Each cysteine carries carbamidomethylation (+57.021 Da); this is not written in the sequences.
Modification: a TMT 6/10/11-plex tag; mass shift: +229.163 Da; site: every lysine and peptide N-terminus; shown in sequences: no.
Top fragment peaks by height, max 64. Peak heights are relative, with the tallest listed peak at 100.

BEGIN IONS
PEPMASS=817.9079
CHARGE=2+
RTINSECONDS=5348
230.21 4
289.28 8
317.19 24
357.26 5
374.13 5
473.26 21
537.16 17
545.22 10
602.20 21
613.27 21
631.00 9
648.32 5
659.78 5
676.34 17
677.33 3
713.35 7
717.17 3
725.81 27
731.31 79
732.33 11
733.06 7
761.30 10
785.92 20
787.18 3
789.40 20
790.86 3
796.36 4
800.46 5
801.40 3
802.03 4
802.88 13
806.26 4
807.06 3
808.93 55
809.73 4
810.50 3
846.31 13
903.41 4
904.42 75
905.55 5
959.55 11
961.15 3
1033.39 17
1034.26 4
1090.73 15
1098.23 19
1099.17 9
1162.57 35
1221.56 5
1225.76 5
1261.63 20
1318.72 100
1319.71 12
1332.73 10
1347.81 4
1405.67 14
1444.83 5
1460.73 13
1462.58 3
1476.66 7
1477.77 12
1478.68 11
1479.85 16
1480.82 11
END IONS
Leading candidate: SPMMLDEEVAQR [confident]
Mods: only the fixed ones
Elemental formula: C65[13C]4H116N17[15N]O23S2
Mass error: +0.4 ppm
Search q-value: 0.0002
Organism: Paratrimastix pyriformis
Fragment assignments: 374.13 is y3 +AQR | 473.26 is y4 +V | 731.31 is y6 +EE | 846.31 is y7 +D | 959.55 is y8 +L | 1221.56 is y10 +MM | 1318.72 is y11 +P | 659.78 is y11++ | 317.19 is b1 +S | 545.22 is b3 +PM | 676.34 is b4 +M | 789.40 is b5 +L | 904.42 is b6 +D | 1033.39 is b7 +E | 1162.57 is b8 +E | 1261.63 is b9 +V | 1332.73 is b10 +A | 1460.73 is b11 +Q | 713.35 is y6-H2O | 289.28 is a1 | 648.32 is a4 | 602.20 is y5 or y10-H2O++ | 808.93 is precursor-H2O++ | 677.33 is b4 iso1 | 732.33 is y6 iso1 | 905.55 is b6 iso1 | 1034.26 is b7 iso1 | 1319.71 is y11 iso1

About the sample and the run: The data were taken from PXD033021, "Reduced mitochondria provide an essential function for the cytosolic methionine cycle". The material is from Paratrimastix pyriformis. Sample conditions: material: cells; tmt channels: differential centrifugation subcellular fractions (LOPIT). Digestion enzyme: trypsin. Fragmentation: CID; instrument: Orbitrap Fusion. MS2 resolution: low (0.5 m/z tolerance).